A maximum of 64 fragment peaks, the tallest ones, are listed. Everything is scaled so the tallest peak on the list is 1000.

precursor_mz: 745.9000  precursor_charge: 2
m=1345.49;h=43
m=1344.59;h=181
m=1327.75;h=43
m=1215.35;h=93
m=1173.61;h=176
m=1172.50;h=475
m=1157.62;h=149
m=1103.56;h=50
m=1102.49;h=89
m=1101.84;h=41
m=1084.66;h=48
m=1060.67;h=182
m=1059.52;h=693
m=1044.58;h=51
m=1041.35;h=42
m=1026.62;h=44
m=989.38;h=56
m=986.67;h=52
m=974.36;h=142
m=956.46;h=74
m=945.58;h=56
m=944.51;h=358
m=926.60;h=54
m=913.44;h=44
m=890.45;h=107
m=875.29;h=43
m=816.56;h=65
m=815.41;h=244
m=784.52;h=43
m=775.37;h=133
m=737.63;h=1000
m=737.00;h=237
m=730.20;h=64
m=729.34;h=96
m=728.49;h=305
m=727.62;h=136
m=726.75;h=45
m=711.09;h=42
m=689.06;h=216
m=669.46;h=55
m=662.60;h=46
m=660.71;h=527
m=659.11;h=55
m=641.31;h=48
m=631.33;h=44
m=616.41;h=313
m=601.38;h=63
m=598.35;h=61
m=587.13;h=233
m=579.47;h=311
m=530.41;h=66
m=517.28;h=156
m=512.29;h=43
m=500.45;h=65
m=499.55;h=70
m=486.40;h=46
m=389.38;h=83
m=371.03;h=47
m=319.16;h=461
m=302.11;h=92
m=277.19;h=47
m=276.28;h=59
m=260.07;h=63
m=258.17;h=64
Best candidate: NGFLDEAKVQLEK
Estimated probability: 0.99
Next best: none in contention
Share of listed intensity explained: 73%
Fragment assignments: 258.17 [y_2-H2O], 276.28 [y_2], 302.11 [b_3-NH3], 319.16 [b_3], 389.38 [y_3], 517.28 [y_4], 587.13 [y_10 2+], 598.35 [y_5-H2O], 616.41 [y_5], 659.11 [b_6-NH3], 660.71 [y_11 2+], 689.06 [y_12 2+], 737.00 [precursor-H2O 2+], 737.63 [precursor-NH3 2+], 815.41 [y_7], 816.56 [y_7 isotope], 875.29 [b_8], 926.60 [y_8-H2O], 944.51 [y_8], 945.58 [y_8 isotope], 956.46 [b_9-H2O], 974.36 [b_9], 1041.35 [y_9-H2O], 1059.52 [y_9], 1060.67 [y_9 isotope], 1084.66 [b_10-H2O], 1102.49 [b_10], 1103.56 [b_10 isotope], 1172.50 [y_10], 1173.61 [y_10 isotope], 1215.35 [b_11], 1344.59 [b_12], 1345.49 [b_12 isotope]

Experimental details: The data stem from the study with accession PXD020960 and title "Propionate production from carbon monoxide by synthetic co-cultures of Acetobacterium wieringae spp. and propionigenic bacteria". The study's record names Acetobacterium wieringae and Anaerotignum neopropionicum DSM 3847. Cell pellets lysed in SDS buffer with sonication; 60 µg protein run shortly on SDS-PAGE, lane cut into four slices, reduced, alkylated, in-gel trypsin digested, C18 cleanup; nanoLC C18 reversed phase, LTQ-Orbitrap XL positive mode, data-dependent CID MS/MS, label-free quantitation. Experimental condition: strain: Acetobacterium wieringae strain JM + Anaerotignum neopropionicum DSM 3847; material: cell pellet; treatment: carbon monoxide with 20 mM acetate; medium: basal medium with 1 mM formate, 0.1 g/L yeast extract, 20 mM acetate, CO/N2/CO2 (50:30:20) headspace; time: day 15; extract: SDS lysate, in-gel trypsin digest; fraction: gel slice 2. Enzymatic digestion was performed using trypsin. The spectra were recorded with CID fragmentation. Fragments were measured at unit resolution, so match them within 0.5 m/z.